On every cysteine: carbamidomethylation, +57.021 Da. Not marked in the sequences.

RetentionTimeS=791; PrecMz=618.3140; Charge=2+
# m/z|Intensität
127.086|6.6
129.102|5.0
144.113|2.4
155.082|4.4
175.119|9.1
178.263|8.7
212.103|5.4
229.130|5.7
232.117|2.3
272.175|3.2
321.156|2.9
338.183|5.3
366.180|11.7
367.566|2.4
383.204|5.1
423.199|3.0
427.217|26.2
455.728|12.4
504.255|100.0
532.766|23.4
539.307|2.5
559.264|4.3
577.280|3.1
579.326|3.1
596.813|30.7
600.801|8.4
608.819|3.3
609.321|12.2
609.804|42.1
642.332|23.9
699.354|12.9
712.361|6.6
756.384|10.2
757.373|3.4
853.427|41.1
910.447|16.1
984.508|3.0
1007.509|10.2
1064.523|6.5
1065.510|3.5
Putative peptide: K(+43.01)GPGPGGPGGAGGAR
Reliability: 0.70
Other candidates: (+43.01)-KGPGPGGPGGAGGAR (0.20)
The peaks do not settle the modification site.
From protein: Neurogranin (Nrgn, P60761); Protein positions: 54-68; Measured neutral mass: 1234.613 Da
Peak assignments, taking the likeliest candidate: 127.086 is int GP-CO | 144.113 is a1 | 155.082 is int GP | 175.119 is y1 | 212.103 is b2-NH3 | 229.130 is b2 | 366.180 is b4-NH3 | 383.204 is b4 | 423.199 is int PGGPGG | 427.217 is y11++ | 455.728 is y12++ | 504.255 is y13++ | 532.766 is y14++ | 609.804 is prec-NH3++ | 642.332 is y8 | 699.354 is y9 | 853.427 is y11 | 910.447 is y12 | 1007.509 is y13 | 1064.523 is y14

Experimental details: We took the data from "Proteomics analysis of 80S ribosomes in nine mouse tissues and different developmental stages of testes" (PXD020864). The origin of the sample is Mus musculus. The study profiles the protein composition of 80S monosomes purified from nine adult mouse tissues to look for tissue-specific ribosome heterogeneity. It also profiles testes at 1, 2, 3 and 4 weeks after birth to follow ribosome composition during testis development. Conditions of this sample: material: brain; time: adult; extract: 80S ribosome (monosome) proteins. Cleaved with trypsin. MS2 spectra: HCD, acquired on Orbitrap Fusion Lumos.